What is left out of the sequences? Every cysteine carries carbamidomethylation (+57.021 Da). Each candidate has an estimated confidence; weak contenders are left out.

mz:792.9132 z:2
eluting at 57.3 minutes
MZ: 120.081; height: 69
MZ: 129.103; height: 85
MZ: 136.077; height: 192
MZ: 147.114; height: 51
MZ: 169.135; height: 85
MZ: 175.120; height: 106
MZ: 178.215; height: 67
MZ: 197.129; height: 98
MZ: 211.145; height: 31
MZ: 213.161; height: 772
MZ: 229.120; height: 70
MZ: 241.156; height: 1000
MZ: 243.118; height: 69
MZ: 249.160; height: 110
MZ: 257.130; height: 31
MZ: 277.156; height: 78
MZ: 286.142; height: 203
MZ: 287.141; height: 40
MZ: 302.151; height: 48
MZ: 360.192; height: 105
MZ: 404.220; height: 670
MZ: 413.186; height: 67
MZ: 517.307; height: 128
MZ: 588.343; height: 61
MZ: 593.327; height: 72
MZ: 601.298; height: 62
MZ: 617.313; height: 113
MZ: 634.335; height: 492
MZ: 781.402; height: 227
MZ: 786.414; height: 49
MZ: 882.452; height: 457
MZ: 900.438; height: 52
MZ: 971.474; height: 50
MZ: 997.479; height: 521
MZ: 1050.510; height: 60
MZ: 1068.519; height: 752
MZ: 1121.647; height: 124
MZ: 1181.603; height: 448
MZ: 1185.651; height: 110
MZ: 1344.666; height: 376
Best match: (+26)-TLYLADTFPTNFR (fairly confident, 85%)
PTMs: an acetaldehyde adduct on the N-terminus
Mass error: +8.5 ppm
Intensity explained: 81%
Backbone bonds with an ion: 8 of 12
Annotated peaks: {"120.081": "imm F", "136.077": "imm Y", "175.120": "y1", "213.161": "a2", "241.156": "b2", "249.160": "internal LY-CO", "277.156": "internal LY", "404.220": "b3", "517.307": "b4", "588.343": "b5", "617.313": "y5-NH3", "634.335": "y5", "781.402": "y6", "786.414": "b7-H2O", "882.452": "y7", "997.479": "y8", "1050.510": "y9-H2O", "1068.519": "y9", "1181.603": "y10", "1344.666": "y11"}

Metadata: Sample details: run type: standard; material: synthetic tryptic peptide pool. Mass spectrometer: Orbitrap Fusion ETD. Fragmentation method: HCD. No biological sample was used; the peptides were synthesised.